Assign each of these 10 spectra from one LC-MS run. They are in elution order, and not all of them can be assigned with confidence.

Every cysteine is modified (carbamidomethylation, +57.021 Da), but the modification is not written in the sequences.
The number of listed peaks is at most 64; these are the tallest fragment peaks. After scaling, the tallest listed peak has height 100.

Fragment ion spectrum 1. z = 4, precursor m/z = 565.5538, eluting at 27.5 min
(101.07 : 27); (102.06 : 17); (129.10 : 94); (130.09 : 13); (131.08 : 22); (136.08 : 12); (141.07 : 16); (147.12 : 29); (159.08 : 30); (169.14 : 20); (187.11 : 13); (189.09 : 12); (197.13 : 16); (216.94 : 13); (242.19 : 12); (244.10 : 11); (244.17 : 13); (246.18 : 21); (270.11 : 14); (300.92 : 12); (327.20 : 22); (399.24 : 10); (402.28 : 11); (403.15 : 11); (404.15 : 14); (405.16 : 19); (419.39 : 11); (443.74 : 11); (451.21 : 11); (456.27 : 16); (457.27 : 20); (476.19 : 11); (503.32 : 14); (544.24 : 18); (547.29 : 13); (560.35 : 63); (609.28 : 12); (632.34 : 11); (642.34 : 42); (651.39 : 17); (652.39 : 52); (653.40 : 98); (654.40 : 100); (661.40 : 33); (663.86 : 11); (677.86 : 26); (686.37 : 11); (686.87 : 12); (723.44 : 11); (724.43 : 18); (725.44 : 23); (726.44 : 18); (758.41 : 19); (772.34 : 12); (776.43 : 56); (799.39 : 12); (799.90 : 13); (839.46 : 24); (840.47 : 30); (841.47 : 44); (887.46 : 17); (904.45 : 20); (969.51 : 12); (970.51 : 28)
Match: IKDSNGTEKPVGGAQDTGTGVVK as its M+1 isotope, fairly confident, 90%
What each peak is: Imm-Q 101.07, Imm-E 102.06, y1-H2O 129.10, y1-NH3 130.09, y1 147.12, b2 242.19, y2 246.18, y4 402.28, y9-H2O++ 443.74, y5 503.32, y6 560.35, b13++ 642.34, y7 661.40, b14++ 677.86, y8-H2O 758.41, y8 776.43, b16++ 799.39, y9-NH3 887.46

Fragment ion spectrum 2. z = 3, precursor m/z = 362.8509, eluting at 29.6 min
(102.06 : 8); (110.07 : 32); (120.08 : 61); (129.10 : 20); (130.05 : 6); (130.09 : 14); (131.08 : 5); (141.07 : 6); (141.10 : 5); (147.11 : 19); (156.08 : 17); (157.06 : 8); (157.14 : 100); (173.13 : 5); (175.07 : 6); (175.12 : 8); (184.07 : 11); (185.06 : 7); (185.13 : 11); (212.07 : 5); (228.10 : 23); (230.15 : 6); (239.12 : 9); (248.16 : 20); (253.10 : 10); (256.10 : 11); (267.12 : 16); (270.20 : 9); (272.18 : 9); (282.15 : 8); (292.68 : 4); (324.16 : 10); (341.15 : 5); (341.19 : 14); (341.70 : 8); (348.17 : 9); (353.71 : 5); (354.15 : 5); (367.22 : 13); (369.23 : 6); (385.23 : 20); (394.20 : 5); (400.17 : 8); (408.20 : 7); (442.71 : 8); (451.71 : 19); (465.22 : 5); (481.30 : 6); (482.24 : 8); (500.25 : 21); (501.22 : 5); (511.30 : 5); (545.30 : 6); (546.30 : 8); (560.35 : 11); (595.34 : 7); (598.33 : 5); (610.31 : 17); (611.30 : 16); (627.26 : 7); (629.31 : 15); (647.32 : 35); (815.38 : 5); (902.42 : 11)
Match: AIN[Ammonia-loss]SAFDHTK, leaning, 75%
What each peak is: Imm-H 110.07, Imm-F 120.08, y1-H2O 129.10, y1-NH3 130.09, y1 147.11, internal-N[Ammonia-loss]S-CO 157.06, a2 157.14, internal-N[Ammonia-loss]S 185.06, b2 185.13, y2-H2O 230.15, internal-HT 239.12, y2 248.16, internal-DH 253.10, internal-N[Ammonia-loss]SA 256.10, b3 282.15, y5++ 324.16, internal-DHT 354.15, y3-H2O 367.22, y3 385.23, y7-H2O++ 394.20, internal-FDH 400.17, y8-H2O++ 442.71, y8++ 451.71, y4-H2O 482.24, y4 500.25, internal-FDHT 501.22, y5-H2O 629.31, y5 647.32, y8 902.42

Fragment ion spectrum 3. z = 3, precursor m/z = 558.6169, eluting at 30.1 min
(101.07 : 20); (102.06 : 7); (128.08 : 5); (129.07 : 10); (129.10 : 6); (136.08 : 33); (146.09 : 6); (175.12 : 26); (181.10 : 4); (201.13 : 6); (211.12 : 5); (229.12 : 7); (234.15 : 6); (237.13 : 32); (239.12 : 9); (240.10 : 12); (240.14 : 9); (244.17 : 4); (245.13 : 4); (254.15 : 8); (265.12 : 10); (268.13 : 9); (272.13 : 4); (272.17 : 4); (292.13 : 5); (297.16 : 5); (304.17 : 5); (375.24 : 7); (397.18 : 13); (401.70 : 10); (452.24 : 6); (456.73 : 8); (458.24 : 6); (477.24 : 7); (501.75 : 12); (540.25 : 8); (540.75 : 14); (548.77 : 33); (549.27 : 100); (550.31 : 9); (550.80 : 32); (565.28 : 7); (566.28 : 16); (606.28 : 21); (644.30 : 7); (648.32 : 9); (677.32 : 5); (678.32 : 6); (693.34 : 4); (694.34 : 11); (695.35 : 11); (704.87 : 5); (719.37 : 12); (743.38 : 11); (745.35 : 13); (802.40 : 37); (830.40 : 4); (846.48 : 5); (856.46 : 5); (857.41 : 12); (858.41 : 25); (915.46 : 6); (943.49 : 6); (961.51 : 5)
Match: TYIGTTDTNYKGNPK as its M+1 isotope, tentative, 45%
What each peak is: y1-H2O 129.10, Imm-Y 136.08, a2 237.13, y2 244.17, b2 265.12, y5++ 272.17, y8-H2O++ 452.24, y12++ 648.32, y13++ 704.87

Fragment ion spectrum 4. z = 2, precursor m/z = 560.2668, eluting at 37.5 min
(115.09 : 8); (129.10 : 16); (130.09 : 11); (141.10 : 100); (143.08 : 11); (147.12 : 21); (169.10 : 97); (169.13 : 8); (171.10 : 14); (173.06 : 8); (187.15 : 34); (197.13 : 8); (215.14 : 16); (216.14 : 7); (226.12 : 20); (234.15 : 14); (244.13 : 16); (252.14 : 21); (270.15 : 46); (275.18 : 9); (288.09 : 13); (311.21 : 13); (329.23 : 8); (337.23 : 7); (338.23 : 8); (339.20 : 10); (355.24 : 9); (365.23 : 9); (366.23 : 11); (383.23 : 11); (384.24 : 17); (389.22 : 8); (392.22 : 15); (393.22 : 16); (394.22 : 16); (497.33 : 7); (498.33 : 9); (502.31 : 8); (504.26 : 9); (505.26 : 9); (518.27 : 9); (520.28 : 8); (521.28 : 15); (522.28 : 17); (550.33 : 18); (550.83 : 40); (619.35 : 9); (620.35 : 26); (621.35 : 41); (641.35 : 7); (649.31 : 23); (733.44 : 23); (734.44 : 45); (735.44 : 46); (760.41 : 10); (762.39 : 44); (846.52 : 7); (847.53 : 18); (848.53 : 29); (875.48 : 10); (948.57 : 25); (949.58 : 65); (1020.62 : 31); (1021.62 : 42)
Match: DGDAGEWIQK as its M+1 isotope, leaning, 75%
What each peak is: y1-H2O 129.10, y1-NH3 130.09, y1 147.12, b2 173.06, y2 275.18, b3 288.09, y6 760.41

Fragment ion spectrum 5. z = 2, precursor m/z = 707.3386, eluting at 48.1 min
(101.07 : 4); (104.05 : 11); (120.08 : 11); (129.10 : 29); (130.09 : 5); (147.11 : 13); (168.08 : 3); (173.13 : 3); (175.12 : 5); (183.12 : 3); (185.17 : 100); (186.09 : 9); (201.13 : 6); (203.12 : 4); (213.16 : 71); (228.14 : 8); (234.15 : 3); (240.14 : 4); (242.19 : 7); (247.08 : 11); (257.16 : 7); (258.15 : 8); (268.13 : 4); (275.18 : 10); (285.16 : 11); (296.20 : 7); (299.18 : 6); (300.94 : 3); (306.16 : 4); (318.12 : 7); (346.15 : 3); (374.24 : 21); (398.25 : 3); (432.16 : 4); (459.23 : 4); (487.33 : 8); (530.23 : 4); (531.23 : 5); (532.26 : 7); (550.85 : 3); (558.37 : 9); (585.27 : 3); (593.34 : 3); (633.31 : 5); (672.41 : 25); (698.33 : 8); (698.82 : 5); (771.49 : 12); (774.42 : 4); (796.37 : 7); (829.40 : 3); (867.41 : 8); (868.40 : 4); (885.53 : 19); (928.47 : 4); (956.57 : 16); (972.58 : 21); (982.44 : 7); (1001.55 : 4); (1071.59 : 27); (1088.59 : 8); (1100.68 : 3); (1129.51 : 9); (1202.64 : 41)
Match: QGVFDAYTPEMR, confident, 99%
What each peak is: a1 101.07, Imm-M 104.05, Imm-F 120.08, b2-H2O 168.08, y1 175.12, b2 186.09, a3 257.16, b3-NH3 268.13, b3 285.16, y2 306.16, b5-NH3 530.23, y4 532.26, y5 633.31, precursor-H2O++ 698.33, precursor-NH3++ 698.82, y6 796.37, y7 867.41, y8 982.44, y9 1129.51

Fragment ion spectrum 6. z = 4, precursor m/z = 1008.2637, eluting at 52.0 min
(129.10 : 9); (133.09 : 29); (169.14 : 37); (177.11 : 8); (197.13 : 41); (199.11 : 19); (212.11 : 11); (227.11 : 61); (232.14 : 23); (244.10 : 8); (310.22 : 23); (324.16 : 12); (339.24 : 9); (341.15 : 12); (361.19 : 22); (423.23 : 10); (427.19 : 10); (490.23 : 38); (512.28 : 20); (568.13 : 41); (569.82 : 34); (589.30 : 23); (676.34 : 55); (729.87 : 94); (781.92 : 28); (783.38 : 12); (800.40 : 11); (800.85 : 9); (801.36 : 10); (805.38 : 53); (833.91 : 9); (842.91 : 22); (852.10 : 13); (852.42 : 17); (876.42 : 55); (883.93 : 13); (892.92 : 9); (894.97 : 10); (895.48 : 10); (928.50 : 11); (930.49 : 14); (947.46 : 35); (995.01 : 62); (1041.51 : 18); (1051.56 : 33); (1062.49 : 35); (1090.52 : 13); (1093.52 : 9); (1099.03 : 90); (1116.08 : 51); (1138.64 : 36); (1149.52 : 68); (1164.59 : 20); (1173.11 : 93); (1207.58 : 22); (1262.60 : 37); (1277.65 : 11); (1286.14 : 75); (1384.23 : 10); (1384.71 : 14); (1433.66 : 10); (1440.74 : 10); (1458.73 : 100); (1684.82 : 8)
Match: KDQSNVQKPIPPTEPEAEIENPEPVLSDAAESVEEGR as its M+1 isotope, confident, 98%
What each peak is: internal-PV-CO 169.14, internal-PV 197.13, internal-NP 212.11, b2-NH3 227.11, y2 232.14, internal-DQ 244.10, internal-PVL 310.22, internal-PEP 324.16, internal-KPI 339.24, internal-ENP 341.15, y3 361.19, internal-PEPV 423.23, internal-EPEA 427.19, y4 490.23, internal-PVLSD 512.28, b10++ 569.82, y5 589.30, y6 676.34, y14++ 729.87, b14++ 781.92, b7-NH3 783.38, b7 800.40, y7 805.38, y16-H2O++ 833.91, y16++ 842.91, y8 876.42, b16++ 894.97, b8 928.50, b17++ 930.49, y9 947.46, b18++ 995.01, b19++ 1051.56, y10 1062.49, b20++ 1116.08, b10 1138.64, y11 1149.52, b21-NH3++ 1164.59, b21++ 1173.11, y12 1262.60, b23++ 1286.14, b26++ 1440.74, y14 1458.73, y16 1684.82

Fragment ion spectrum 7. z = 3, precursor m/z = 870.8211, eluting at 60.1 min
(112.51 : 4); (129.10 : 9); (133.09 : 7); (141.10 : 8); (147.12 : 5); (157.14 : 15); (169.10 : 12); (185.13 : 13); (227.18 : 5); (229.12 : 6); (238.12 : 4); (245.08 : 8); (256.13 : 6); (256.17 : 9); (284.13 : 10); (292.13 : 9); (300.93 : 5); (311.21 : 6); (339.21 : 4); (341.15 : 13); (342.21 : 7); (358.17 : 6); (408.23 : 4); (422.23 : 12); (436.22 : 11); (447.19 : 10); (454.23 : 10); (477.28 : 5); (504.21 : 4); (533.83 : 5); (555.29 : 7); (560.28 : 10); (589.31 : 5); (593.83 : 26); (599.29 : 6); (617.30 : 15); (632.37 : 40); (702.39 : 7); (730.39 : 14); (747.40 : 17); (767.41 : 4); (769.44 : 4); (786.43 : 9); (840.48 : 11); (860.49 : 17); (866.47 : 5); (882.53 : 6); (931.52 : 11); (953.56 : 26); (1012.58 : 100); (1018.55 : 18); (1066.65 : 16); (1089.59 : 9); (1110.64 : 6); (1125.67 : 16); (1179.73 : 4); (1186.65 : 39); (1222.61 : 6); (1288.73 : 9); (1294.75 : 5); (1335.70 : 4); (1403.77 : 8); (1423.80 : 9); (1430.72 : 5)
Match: AIAMKPDILLLDEPASALDPISTSK as its M+1 isotope, confident, 99%
What each peak is: y1-H2O 129.10, internal-PA-CO 141.10, y1 147.12, a2 157.14, internal-PA 169.10, b2 185.13, internal-IL 227.18, internal-DI 229.12, internal-PAS-H2O 238.12, internal-DE 245.08, internal-PAS 256.13, b3 256.17, internal-DIL 342.21, internal-LDE 358.17, y4 422.23, b9++ 477.28, b10++ 533.83, internal-PASALD 555.29, y12++ 593.83, y6 632.37, y7 747.40, b8 840.48, y8 860.49, y9 931.52, b9 953.56, y10 1018.55, b10 1066.65, y11 1089.59, b11 1179.73, y12 1186.65, b13 1423.80, y14 1430.72

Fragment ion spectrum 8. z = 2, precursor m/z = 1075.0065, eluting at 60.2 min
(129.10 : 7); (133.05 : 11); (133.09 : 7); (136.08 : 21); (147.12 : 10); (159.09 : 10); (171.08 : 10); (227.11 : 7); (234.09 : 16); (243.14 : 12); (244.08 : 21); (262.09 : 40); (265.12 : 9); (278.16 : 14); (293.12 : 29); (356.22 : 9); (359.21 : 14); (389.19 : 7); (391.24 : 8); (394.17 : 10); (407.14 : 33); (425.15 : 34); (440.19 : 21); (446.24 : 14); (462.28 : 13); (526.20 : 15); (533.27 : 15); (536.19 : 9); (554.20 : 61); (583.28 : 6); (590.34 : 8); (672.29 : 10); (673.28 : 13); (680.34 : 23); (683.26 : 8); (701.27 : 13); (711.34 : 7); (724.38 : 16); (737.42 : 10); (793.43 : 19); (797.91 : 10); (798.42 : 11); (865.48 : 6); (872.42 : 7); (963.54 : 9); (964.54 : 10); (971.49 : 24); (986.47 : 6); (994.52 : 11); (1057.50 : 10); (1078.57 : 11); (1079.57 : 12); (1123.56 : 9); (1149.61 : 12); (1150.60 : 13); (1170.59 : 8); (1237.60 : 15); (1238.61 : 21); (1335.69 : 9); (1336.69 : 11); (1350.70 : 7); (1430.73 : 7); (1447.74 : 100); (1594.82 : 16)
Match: CTYEFPLNEEQFQALMK as its M+1 isotope, confident, 99%
What each peak is: y1-H2O 129.10, a1 133.05, Imm-Y 136.08, y1 147.12, a2 234.09, b2-H2O 244.08, b2 262.09, internal-TY 265.12, y2 278.16, internal-YE 293.12, y3 391.24, internal-TYE 394.17, b3-H2O 407.14, b3 425.15, internal-YEF 440.19, y4 462.28, a4 526.20, b4-H2O 536.19, b4 554.20, internal-PLNEE 583.28, y5 590.34, a5 673.28, b5-H2O 683.26, b5 701.27, internal-PLNEEQ 711.34, y12++ 724.38, y13++ 797.91, y13++ M+1 798.42, y7 865.48, y8 994.52, y9 1123.56, y10 1237.60, y10 M+1 1238.61, y11 1350.70, y12-NH3 1430.73, y12 1447.74, y13 1594.82

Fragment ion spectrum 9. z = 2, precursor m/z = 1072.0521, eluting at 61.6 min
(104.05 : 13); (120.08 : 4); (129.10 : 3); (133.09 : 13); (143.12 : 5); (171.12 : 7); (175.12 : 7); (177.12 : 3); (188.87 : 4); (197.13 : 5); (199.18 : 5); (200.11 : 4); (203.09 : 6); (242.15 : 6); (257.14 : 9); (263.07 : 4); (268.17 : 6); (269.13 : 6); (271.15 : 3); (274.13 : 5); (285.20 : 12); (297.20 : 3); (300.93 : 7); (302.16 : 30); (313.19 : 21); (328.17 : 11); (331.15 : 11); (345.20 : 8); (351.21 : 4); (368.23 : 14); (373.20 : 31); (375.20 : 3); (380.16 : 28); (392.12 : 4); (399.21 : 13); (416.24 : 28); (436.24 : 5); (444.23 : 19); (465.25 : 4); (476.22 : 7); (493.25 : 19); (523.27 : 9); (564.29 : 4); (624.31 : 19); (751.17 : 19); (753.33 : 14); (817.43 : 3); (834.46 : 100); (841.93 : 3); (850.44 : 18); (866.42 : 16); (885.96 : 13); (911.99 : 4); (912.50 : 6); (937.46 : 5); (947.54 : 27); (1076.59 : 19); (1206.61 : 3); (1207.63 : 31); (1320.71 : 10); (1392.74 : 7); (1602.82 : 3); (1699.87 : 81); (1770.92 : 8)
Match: GLMAAPN[Ammonia-loss]GQIMELPITSNFR, tentative, 50% / GLMAAPNGQ[Ammonia-loss]IMELPITSNFR, doubtful, 20%
Too few site-determining ions to place the modification firmly.
What each peak is under the best match: Imm-M 104.05, Imm-F 120.08, a2 143.12, b2 171.12, y1 175.12, internal-MA 203.09, internal-QI 242.15, internal-MAA 274.13, b3 302.16, a4 345.20, b4 373.20, internal-PN[Ammonia-loss]GQ 380.16, a5 416.24, y3 436.24, b5 444.23, internal-PN[Ammonia-loss]GQI 493.25, y4 523.27, y7-NH3 817.43, y7 834.46, y15-NH3++ 841.93, y15++ 850.44, y16++ 885.96, y8 947.54, y9 1076.59, y10 1207.63, y11 1320.71, y14 1602.82, y15 1699.87, y16 1770.92

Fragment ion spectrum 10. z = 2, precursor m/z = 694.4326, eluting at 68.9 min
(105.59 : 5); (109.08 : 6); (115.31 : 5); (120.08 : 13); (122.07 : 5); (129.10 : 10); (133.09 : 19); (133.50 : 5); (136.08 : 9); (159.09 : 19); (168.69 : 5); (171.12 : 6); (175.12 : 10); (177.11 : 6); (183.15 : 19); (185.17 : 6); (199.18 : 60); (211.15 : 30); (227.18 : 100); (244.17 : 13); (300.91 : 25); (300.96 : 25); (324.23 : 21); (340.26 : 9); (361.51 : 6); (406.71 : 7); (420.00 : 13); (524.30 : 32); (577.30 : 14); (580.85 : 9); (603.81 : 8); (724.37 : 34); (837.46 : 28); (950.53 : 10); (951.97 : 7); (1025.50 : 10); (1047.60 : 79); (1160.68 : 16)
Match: IILPLIFSSLDR as its M+1 isotope, confident, 99%
What each peak is: Imm-F 120.08, y1 175.12, internal-LP-CO 183.15, a2 199.18, internal-LP 211.15, b2 227.18, internal-ILP 324.23, b3 340.26, y9++ 524.30, y5 577.30, y10++ 580.85, y6 724.37, y7 837.46, y8 950.53, y9 1047.60, y10 1160.68

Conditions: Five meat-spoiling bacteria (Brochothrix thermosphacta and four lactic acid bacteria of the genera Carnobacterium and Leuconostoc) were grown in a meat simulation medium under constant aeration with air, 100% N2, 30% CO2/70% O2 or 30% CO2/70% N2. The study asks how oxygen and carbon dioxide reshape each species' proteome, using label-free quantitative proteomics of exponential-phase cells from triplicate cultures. Sample conditions: material: bacterial cells; medium: meat simulation medium; time: exponential growth phase. Proteolysis was carried out with trypsin. Run on Q Exactive HF-X, fragmented with HCD.